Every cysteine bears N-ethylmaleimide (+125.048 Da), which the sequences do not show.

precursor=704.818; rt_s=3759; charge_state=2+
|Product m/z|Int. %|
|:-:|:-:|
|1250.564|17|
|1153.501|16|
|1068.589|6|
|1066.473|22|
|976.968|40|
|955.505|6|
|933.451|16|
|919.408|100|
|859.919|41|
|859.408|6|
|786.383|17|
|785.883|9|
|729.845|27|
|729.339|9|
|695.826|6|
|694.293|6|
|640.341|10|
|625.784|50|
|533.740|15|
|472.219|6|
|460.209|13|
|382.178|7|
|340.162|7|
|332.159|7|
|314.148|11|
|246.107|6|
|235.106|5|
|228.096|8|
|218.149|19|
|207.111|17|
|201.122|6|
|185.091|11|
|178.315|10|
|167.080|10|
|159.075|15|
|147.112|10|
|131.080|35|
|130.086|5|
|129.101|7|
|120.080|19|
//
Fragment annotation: 120.080 imm. F, 131.080 a2, 159.075 b2, 167.080 internal PS-H2O, 185.091 internal PS, 207.111 internal SF-CO, 235.106 internal SF, 314.148 internal PSF-H2O, 332.159 internal PSF, 460.209 y7++, 472.219 b5-H2O, 533.740 y8++, 625.784 y10++, 694.293 y5, 919.408 y7, 1066.473 y8, 1153.501 y9, 1250.564 y10
Leading candidate: GTPSFPQCGFSR, strong
Formula: C62H89N17O19S; Monoisotopic mass: 1407.6241 Da; Matched intensity: 57%; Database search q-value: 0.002; Observed mass: 1407.621 Da; Residues the ladder does not order: G1-T2, P6-Q7, C8-R12

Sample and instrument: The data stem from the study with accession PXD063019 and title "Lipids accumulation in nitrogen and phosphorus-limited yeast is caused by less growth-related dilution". Organisms in this study: Yarrowia lipolytica and Rhodotorula toruloides. Proteolysis was carried out with trypsin. The method of fragmentation was HCD.